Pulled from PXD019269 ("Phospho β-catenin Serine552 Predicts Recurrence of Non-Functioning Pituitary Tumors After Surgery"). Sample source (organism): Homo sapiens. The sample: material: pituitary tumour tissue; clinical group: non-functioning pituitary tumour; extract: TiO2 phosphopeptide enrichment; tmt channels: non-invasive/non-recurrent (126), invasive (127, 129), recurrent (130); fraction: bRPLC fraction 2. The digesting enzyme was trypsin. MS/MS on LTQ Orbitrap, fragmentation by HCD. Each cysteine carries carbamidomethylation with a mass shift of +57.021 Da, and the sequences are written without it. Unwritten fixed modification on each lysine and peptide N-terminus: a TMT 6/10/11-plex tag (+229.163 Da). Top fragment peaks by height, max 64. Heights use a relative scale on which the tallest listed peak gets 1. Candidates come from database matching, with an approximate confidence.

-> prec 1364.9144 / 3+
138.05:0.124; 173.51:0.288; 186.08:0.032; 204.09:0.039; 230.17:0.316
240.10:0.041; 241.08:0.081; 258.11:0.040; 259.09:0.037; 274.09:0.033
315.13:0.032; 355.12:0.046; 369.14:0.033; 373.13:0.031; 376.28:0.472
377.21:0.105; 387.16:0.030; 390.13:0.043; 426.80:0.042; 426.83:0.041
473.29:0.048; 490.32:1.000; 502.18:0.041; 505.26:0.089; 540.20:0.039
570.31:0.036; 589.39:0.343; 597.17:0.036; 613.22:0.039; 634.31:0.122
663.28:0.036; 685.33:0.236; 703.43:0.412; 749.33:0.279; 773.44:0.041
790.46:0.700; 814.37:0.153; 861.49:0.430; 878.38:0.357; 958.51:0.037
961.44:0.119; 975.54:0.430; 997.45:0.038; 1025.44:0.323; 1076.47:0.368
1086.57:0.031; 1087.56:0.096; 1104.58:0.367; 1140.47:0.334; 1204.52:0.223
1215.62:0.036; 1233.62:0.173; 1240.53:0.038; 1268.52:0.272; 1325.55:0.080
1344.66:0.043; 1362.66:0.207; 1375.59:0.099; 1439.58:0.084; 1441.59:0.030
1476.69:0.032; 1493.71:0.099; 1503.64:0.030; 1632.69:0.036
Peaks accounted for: y1 (376.28), y2 (490.32), y3 (589.39), y4 (703.43), y5 (790.46), y6 (861.49), y7 (975.54), y8 (1104.58), y9 (1233.62), y10 (1362.66), b1 (377.21), b2 (505.26), b3 (634.31), b4 (749.33), b5 (878.38), b6 (1025.44), b7 (1140.47), b8 (1268.52), b9 (1325.55), b10 (1439.58), y2-NH3 (473.29), y5-NH3 (773.44), y7-NH3 (958.51), y8-H2O (1086.57), y8-NH3 (1087.56), y9-H2O (1215.62), y10-H2O (1344.66), y22-H2O²⁺ (1375.59), b3-CH4SO (570.31), b4-CH4SO (685.33), b5-CH4SO (814.37), b6-CH4SO (961.44), b7-CH4SO (1076.47), b8-CH4SO (1204.52), b11-CH4SO (1503.64), b12-CH4SO (1632.69), a6 (997.45), a8 (1240.53), internal QE-H2O (240.10), internal EE-H2O (241.08), internal QE (258.11), internal EE (259.09), internal NAE (315.13), internal QED-H2O (355.12), internal QED (373.13), internal NSNA (387.16), tag ion (230.17)
Possible identities: {"M[+15.9949]QEDEFDQGNQEQEDNSNAEM[+15.9949]EEENASNVNK": "99%"}
Chemical formula: C156[13C]8H252N44[15N]2O72S2 | Theoretical neutral mass: 4091.7122 Da | Backbone bonds with an ion: 20 of 30 | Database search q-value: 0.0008 | Protein match: SPARC-like protein 1 (SPARCL1, Q14515) | Location: 256-286 | Taxon: Homo sapiens | Observed mass: 4091.721 Da | Stretches of unproven order: Q11-M21